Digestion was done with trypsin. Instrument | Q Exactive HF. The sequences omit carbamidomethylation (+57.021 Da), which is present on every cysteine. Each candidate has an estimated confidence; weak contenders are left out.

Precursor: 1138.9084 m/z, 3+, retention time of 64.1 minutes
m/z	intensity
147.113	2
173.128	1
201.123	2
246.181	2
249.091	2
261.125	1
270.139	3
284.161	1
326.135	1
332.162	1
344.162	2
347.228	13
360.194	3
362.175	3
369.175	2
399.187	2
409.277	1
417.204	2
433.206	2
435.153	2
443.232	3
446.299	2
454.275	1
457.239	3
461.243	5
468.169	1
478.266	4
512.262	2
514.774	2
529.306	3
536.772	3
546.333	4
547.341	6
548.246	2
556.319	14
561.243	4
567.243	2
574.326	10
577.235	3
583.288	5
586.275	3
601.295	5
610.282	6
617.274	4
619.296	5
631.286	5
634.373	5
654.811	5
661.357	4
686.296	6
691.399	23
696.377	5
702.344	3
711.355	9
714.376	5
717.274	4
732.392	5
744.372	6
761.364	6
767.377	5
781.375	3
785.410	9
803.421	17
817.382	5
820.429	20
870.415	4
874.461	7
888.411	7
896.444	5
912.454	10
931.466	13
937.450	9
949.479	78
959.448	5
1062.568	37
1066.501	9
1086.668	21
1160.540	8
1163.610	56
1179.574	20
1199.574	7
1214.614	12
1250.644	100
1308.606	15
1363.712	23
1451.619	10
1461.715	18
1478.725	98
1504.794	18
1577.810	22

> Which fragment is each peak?
147.113 = y1 +K, 246.181 = y2 +V, 347.228 = y3 +T, 446.299 = y4 +V, 547.341 = y5 +T, 634.373 = y6 +S, 691.399 = y7 +G, 820.429 = y8 +E, 949.479 = y9 +E, 1062.568 = y10 +I, 1163.610 = y11 +T, 1250.644 = y12 +S, 1363.712 = y13 +L, 1577.810 = y15 +VD, 360.194 = b3 +VLM(+15.99), 461.243 = b4 +T, 574.326 = b5 +L, 661.357 = b6 +S, 732.392 = b7 +A, 803.421 = b8 +A, 874.461 = b9 +A, 1308.606 = b13, 931.466 = y9-H2O, 1461.715 = y14-NH3, 443.232 = b4-H2O, 556.319 = b5-H2O, 714.376 = b7-H2O, 785.410 = b8-H2O, 546.333 = a5, 173.128 = LS-CO internal, 201.123 = LS internal, 249.091 = M(+15.99)T internal, 261.125 = LM(+15.99) internal, 332.162 = M(+15.99)AL internal, 344.162 = LM(+15.99)T-H2O internal, 362.175 = LM(+15.99)T internal, 435.153 = ADTM(+15.99) internal

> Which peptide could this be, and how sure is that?
VLM(+15.99)TLSAAADTM(+15.99)ALSSLEVDLSTIEEGSTVTVK
Confidence: near certain